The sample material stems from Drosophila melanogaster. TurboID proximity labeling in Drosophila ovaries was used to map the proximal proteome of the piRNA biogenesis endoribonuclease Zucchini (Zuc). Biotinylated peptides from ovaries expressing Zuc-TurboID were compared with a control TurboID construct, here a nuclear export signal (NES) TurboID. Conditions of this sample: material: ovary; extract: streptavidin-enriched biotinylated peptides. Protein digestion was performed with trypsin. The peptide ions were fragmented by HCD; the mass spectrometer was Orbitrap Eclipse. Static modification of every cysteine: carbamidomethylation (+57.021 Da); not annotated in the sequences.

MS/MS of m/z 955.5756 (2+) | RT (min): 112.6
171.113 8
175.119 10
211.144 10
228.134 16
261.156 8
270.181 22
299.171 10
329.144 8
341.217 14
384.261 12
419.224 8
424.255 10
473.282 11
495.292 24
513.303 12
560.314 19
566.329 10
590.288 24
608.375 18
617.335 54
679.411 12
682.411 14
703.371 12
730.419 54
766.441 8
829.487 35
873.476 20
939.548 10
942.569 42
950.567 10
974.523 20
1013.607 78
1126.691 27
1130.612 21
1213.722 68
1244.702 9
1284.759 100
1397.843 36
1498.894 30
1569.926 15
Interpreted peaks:
y1	175.119
y5	473.282
y6	560.314
y7	617.335
y8	730.419
y9	829.487
y10	942.569
y11	1013.607
y12	1126.691
y13	1213.722
y14	1284.759
y15	1397.843
y16	1498.894
y17	1569.926
b3	228.134
b4	341.217
b6	513.303
b6-H2O	495.292
b7-H2O	608.375
b8-H2O	679.411
b9-H2O	766.441
b11-H2O	950.567
int. GI	171.113
int. VIG	270.181
int. GAVA	299.171
Suggested sequence: GGILATIASLALVIGSGAVAR
Estimated confidence: firm
Formula: C85H152N24O25; Precursor error: +0.3 ppm; Intensity explained: 79%; From protein: RH72958p (Dmel\CG2076, Q9VZ34); Species: Drosophila melanogaster; Observed mass: 1909.137 Da